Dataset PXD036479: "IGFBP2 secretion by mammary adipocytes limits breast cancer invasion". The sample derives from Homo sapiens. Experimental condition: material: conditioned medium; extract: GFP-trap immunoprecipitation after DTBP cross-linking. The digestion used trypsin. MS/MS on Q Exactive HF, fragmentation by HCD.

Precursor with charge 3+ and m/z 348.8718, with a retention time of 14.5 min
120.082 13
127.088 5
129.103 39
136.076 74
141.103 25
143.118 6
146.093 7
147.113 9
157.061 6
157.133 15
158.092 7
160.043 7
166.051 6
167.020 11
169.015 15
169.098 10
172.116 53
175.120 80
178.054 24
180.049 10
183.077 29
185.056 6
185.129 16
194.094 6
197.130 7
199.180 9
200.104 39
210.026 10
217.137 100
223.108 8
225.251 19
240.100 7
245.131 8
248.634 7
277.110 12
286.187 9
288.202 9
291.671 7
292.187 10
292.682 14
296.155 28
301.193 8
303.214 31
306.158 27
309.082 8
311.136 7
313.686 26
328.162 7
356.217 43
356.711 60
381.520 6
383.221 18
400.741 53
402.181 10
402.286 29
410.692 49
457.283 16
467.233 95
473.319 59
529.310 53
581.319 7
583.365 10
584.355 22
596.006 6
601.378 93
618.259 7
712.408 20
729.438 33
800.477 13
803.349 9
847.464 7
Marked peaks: internal-LA-CO 157.133 | y1-NH3+ 158.092 | y1+ 175.120 | internal-LA 185.129 | internal-AQ 200.104 | a2+ 217.137 | b2+ 245.131 | y2-NH3+ 286.187 | y5-NH3++ 292.682 | y5++ 301.193 | y2+ 303.214 | internal-AQQ 328.162 | y6-NH3++ 356.711 | y7++ 400.741 | y3+ 402.286 | y8++ 457.283 | y4+ 473.319 | y5-NH3+ 584.355 | y5+ 601.378 | y6-NH3+ 712.408 | y6+ 729.438 | y7+ 800.477
Candidate sequences:
1. MLAQQAVKR, probability 0.99
Chemical formula: C44H81N15O12S
Mass error: +2.5 ppm
Matched intensity: 45%
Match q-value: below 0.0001
Protein match: Dolichyl-diphosphooligosaccharide--protein glycosyltransferase subunit 2 (RPN2, P04844)
Location: 620-628
Taxon: Homo sapiens
Precursor neutral mass: 1043.594 Da
Order not fixed by the main ion series: none